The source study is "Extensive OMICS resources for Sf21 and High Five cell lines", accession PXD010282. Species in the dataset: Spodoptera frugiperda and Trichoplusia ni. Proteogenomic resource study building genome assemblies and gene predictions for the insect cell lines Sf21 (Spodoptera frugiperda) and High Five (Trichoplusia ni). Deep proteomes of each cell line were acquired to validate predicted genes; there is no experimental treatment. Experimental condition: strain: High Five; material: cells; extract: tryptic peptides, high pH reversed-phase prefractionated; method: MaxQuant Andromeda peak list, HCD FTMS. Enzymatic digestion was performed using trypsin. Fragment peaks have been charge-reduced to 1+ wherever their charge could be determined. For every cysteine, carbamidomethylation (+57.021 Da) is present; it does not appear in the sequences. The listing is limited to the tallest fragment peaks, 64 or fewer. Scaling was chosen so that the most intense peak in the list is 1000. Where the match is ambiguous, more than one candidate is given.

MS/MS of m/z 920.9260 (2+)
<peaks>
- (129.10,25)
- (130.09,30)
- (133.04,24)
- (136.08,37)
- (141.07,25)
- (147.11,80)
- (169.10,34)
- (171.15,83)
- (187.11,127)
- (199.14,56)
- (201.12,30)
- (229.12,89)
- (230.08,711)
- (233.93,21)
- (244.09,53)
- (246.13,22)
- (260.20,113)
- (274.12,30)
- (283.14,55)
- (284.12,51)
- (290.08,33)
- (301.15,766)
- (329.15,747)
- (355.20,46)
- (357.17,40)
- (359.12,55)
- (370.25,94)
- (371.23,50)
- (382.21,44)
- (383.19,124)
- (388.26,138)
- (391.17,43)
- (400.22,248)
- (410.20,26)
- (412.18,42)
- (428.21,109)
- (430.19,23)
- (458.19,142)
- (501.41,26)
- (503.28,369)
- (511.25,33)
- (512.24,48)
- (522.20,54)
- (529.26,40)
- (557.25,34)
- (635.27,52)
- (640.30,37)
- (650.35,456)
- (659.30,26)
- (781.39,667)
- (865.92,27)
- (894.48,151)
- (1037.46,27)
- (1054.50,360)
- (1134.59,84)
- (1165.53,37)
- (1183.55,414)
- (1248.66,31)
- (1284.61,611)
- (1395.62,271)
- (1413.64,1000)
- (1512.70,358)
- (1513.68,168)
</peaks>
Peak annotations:
129.10 y1-H2O
130.09 y1-NH3
133.04 imm(C(cam))
147.11 y1
171.15 VV-CO internal
199.14 VV internal
201.12 VE-CO internal
229.12 VE internal
230.08 b3
244.09 DQ internal
246.13 CI-CO internal
260.20 y2
274.12 CI internal
290.08 EC internal
301.15 a4
329.15 b4
357.17 DQL internal
370.25 y3-H2O
371.23 y3-NH3
388.26 y3
400.22 a5
428.21 b5
503.28 y4
522.20 MFDQ internal
529.26 a6
557.25 b6
640.30 b7-H2O
650.35 y5
781.39 y6
894.48 y7
1054.50 y8
1165.53 y9-H2O
1183.55 y9
1284.61 y10
1395.62 y11-H2O
1413.64 y11
1512.70 y12
First choice: GGDVVETECIMFDQLK 99%
Mods: only the fixed ones
Precursor error: -0.5 ppm
Matched intensity: 86%
Cleavages seen: 13 of 15
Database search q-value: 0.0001
From protein: Uncharacterized protein LOC113509034 isoform X3 (LOC113509034, A0A7E5X655)
Species: Trichoplusia ni
Neutral mass: 1839.837 Da
Order taken from the database: G1-D3